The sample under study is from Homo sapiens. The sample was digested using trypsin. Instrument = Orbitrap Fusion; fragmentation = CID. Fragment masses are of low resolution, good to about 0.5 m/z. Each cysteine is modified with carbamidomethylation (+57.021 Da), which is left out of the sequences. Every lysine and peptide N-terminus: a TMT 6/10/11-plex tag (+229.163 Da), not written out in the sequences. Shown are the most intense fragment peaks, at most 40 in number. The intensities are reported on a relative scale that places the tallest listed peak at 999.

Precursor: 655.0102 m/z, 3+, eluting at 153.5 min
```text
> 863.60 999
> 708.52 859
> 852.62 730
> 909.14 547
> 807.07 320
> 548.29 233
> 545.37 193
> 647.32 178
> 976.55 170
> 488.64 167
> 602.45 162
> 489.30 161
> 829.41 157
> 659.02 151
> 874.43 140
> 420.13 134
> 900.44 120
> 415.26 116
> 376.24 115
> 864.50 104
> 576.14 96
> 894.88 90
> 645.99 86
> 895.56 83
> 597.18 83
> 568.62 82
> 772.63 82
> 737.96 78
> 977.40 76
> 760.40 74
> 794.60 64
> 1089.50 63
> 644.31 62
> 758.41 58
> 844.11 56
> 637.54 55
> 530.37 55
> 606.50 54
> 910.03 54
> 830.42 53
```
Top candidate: GDLENAFLNLVQCIQ
P(correct): 90%
Mods: only the fixed ones; Molecular formula: C83[13C]4H140N21[15N]O27S; Theoretical neutral mass: 1962.0084 Da; Mass error: +0.2 ppm; Explained intensity: 62%; Protein match: Annexin A2 (ANXA2, P07355); Position in protein: 250-264; Cleavage: one end was not made by the enzyme; Residues the ladder does not order: G1-E4
Peak identities:
708.52 → b11 2+
852.62 → b13 2+
909.14 → b14 2+
548.29 → y4
545.37 → b8 2+
647.32 → y5
976.55 → b7
488.64 → b7 2+
602.45 → b9 2+
829.41 → b6
659.02 → b10 2+
874.43 → y7
420.13 → y3
415.26 → b6 2+
772.63 → b12 2+
977.40 → b7 iso1
760.40 → y6
1089.50 → b8
644.31 → b4
758.41 → b5
530.37 → y4-H2O
830.42 → b6 iso1